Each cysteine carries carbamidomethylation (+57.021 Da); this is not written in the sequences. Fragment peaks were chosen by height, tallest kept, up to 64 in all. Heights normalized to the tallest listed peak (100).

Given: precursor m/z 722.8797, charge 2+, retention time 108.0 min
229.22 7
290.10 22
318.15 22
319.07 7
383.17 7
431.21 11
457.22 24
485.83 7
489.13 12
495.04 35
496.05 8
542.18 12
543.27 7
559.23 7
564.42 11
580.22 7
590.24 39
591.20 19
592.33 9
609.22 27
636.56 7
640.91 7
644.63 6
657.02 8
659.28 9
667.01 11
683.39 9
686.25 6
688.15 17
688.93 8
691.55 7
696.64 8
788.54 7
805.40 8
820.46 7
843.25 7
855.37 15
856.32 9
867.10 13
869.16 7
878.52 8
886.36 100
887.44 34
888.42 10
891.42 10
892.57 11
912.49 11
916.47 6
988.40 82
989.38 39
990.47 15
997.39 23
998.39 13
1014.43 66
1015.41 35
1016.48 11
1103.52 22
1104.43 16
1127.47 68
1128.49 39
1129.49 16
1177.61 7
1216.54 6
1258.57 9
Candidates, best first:
1. WMIQYNNLNLK(+8), probability 99%
Monoisotopic mass: 1443.7424 Da; Matched intensity: 49%; Backbone bonds with an ion: 7 of 10; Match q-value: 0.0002; Organism: Homo sapiens; Observed mass: 1443.745 Da
Annotated peaks: {"495.04": "y4", "609.22": "y5", "886.36": "y7", "1014.43": "y8", "1127.47": "y9", "564.42": "y9++", "1258.57": "y10", "318.15": "b2", "431.21": "b3", "559.23": "b4", "1177.61": "b9", "997.39": "y8-NH3", "542.18": "b4-NH3", "290.10": "a2", "496.05": "y4 iso1", "887.44": "y7 iso1", "998.39": "y8-NH3 iso1", "1015.41": "y8 iso1", "1128.49": "y9 iso1"}

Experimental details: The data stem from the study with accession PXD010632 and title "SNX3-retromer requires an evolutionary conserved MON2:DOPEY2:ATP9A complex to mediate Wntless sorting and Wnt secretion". The origin of the sample is Homo sapiens. Sample conditions: strain: RPE-1; material: cell lysate; extract: GFP nanotrap immunoprecipitation; silac channels: GFP (light), GFP-SNX3 (medium), GFP-SNX12 (heavy). The protease here was trypsin. The mass spectrometer used was LTQ Orbitrap Velos, with CID as the fragmentation method. Fragments were measured at unit resolution, so match them within 0.5 m/z.